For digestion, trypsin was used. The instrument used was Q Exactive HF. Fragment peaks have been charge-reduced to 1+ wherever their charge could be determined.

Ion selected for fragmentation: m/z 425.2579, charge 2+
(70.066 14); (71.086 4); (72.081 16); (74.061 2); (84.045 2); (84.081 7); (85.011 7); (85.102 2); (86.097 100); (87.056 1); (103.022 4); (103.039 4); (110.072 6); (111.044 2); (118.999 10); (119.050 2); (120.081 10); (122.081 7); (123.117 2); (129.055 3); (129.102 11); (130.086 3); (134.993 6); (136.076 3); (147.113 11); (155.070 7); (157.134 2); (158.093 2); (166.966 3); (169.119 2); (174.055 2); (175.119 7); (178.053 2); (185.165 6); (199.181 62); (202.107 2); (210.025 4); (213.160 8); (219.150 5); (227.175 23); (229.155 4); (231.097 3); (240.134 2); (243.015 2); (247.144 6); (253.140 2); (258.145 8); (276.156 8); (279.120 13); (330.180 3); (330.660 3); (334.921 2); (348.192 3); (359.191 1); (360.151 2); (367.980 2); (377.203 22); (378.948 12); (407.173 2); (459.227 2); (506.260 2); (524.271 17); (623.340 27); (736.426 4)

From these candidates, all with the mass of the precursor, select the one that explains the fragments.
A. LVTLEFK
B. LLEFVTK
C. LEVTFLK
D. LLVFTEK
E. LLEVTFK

The answer is D.

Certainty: near certain
Peaks accounted for: 72.081 imm. V, 74.061 imm. T, 84.045 imm. E-H2O, 84.081 imm. K-NH3, 86.097 imm. L/I, 120.081 imm. F, 129.102 y1-H2O, 130.086 y1-NH3, 147.113 y1, 185.165 internal-LV-CO, 199.181 a2, 213.160 internal-LV, 219.150 internal-VF-CO, 227.175 b2, 231.097 internal-TE, 247.144 internal-VF, 258.145 y2-H2O, 276.156 y2, 330.180 internal-VFT-H2O, 348.192 internal-VFT, 359.191 y3-H2O, 377.203 y3, 506.260 y4-H2O, 524.271 y4, 623.340 y5, 736.426 y6